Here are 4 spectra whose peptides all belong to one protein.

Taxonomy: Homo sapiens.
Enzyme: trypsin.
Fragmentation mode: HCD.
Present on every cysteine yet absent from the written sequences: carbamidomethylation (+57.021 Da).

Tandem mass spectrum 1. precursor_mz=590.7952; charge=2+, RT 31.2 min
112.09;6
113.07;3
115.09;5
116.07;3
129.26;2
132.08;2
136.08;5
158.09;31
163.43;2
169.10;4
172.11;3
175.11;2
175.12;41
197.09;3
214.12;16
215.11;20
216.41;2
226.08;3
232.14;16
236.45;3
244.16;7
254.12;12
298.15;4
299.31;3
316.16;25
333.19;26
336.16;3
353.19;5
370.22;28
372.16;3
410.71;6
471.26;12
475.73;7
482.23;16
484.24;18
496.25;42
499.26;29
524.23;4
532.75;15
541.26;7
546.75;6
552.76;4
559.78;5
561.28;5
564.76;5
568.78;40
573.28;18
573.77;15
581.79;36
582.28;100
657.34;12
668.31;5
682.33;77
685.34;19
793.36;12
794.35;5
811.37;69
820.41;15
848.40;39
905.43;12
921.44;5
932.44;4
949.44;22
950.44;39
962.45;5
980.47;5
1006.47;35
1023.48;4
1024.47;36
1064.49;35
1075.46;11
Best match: VNREWYTGR
Chance of being right: 99%
Other contenders: none in contention
Fragment matches:
- 175.12: y1
- 232.14: y2
- 333.19: y3
- 496.25: y4
- 682.33: y5
- 811.37: y6
- 484.24: y7²⁺
- 541.26: y8²⁺
- 214.12: b2
- 370.22: b3
- 499.26: b4
- 685.34: b5
- 848.40: b6
- 949.44: b7
- 1006.47: b8
- 158.09: y1-NH3
- 215.11: y2-NH3
- 316.16: y3-NH3
- 793.36: y6-H2O
- 794.35: y6-NH3
- 950.44: y7-NH3
- 475.73: y7-NH3²⁺
- 1064.49: y8-NH3
- 532.75: y8-NH3²⁺
- 197.09: b2-NH3
- 353.19: b3-NH3
- 482.23: b4-NH3
- 668.31: b5-NH3
- 471.26: a4
- 657.34: a5
- 820.41: a6
- 581.79: precursor-H2O²⁺
- 582.28: precursor-NH3²⁺
- 112.09: immonium R-NH3
- 136.08: immonium Y

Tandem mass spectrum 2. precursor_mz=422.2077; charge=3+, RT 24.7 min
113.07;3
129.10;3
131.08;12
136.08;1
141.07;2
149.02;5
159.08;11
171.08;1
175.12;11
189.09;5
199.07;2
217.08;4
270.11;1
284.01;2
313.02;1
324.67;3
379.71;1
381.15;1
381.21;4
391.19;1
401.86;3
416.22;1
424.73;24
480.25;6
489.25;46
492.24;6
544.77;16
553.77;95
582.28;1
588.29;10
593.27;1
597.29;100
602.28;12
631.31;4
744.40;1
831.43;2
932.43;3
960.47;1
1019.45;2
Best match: ASEESLRTSER
Chance of being right: 99%
Other contenders: none in contention
Fragment matches:
- 175.12: y1
- 391.19: y3
- 492.24: y4
- 324.67: y5²⁺
- 381.21: y6²⁺
- 424.73: y7²⁺
- 489.25: y8²⁺
- 553.77: y9²⁺
- 597.29: y10²⁺
- 159.08: b2
- 631.31: y5-NH3
- 744.40: y6-NH3
- 831.43: y7-NH3
- 416.22: y7-NH3²⁺
- 960.47: y8-NH3
- 480.25: y8-H2O²⁺
- 544.77: y9-H2O²⁺
- 588.29: y10-H2O²⁺
- 141.07: b2-H2O
- 270.11: b3-H2O
- 131.08: a2
- 171.08: int(TS-H2O)
- 189.09: int(TS)
- 199.07: int(SE-H2O)
- 217.08: int(SE)

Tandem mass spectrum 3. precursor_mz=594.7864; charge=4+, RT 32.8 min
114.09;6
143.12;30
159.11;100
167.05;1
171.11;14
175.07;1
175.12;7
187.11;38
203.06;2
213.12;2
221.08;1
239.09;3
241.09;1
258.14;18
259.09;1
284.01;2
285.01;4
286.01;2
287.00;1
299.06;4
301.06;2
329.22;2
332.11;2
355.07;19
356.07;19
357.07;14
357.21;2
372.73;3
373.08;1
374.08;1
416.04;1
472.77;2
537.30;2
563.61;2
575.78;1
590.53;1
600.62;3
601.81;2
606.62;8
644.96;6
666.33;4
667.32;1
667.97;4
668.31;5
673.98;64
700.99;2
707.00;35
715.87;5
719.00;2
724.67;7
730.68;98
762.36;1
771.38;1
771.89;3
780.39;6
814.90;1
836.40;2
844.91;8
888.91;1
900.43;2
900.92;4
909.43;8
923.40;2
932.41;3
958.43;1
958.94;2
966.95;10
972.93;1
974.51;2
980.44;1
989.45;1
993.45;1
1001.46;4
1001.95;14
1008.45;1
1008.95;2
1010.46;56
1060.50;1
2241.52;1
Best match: SVAVSDEEEVEEEAERRKER
Chance of being right: 99%
Other contenders: none in contention
Fragment matches:
- 175.12: y1
- 372.73: y5²⁺
- 472.77: y7²⁺
- 537.30: y8²⁺
- 601.81: y9²⁺
- 666.33: y10²⁺
- 715.87: y11²⁺
- 780.39: y12²⁺
- 844.91: y13²⁺
- 563.61: y13³⁺
- 909.43: y14²⁺
- 606.62: y14³⁺
- 966.95: y15²⁺
- 644.96: y15³⁺
- 1010.46: y16²⁺
- 673.98: y16³⁺
- 707.00: y17³⁺
- 730.68: y18³⁺
- 187.11: b2
- 258.14: b3
- 357.21: b4
- 972.93: b17²⁺
- 771.38: y12-H2O²⁺
- 836.40: y13-NH3²⁺
- 900.43: y14-H2O²⁺
- 900.92: y14-NH3²⁺
- 958.43: y15-NH3²⁺
- 1001.46: y16-H2O²⁺
- 1001.95: y16-NH3²⁺
- 159.11: a2
- 329.22: a4
- 590.53: precursor-NH3⁴⁺
- 143.12: int(VA-CO)
- 171.11: int(VA)
- 175.07: int(SD-CO)
- 203.06: int(SD)
- 259.09: int(EE)
- 332.11: int(SDE)
- 958.94: y15-NH3²⁺ 13C

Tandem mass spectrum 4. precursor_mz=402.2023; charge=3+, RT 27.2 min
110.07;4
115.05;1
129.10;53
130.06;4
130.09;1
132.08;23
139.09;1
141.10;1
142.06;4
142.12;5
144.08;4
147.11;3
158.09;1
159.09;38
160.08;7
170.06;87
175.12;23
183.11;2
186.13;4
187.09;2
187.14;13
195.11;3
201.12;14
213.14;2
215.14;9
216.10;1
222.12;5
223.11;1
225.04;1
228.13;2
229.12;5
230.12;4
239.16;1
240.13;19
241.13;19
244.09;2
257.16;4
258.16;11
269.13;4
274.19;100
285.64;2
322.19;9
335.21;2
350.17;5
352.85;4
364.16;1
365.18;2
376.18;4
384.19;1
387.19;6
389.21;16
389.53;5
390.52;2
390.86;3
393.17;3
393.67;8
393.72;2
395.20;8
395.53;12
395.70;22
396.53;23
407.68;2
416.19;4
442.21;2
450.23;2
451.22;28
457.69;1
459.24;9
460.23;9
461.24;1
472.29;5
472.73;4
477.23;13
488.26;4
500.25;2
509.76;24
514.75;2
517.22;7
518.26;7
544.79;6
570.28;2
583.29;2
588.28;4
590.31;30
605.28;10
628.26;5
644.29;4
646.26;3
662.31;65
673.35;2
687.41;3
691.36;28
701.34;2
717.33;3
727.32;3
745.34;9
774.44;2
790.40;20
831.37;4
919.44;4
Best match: WVEKGSEDVR
Chance of being right: 99%
Other contenders: none in contention
Fragment matches:
- 175.12: y1
- 274.19: y2
- 389.21: y3
- 195.11: y3²⁺
- 518.26: y4
- 605.28: y5
- 662.31: y6
- 790.40: y7
- 395.70: y7²⁺
- 919.44: y8
- 460.23: y8²⁺
- 509.76: y9²⁺
- 158.09: y1-NH3
- 257.16: y2-NH3
- 500.25: y4-H2O
- 644.29: y6-H2O
- 387.19: y7-NH3²⁺
- 451.22: y8-H2O²⁺
- 583.29: b5-NH3
- 457.69: b8-NH3²⁺
- 258.16: a2
- 396.53: precursor-NH3³⁺
- 201.12: int(VE-CO)
- 229.12: int(VE)
- 159.09: immonium W

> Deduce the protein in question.
ATPase MORC2 (MORC2, Q9Y6X9).

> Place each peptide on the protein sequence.
SVAVSDEEEVEEEAERRKER (739-758), VNREWYTGR (803-811), WVEKGSEDVR (841-850), ASEESLRTSER (975-985).

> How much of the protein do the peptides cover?
In residues: 50 of 1032, or 5%.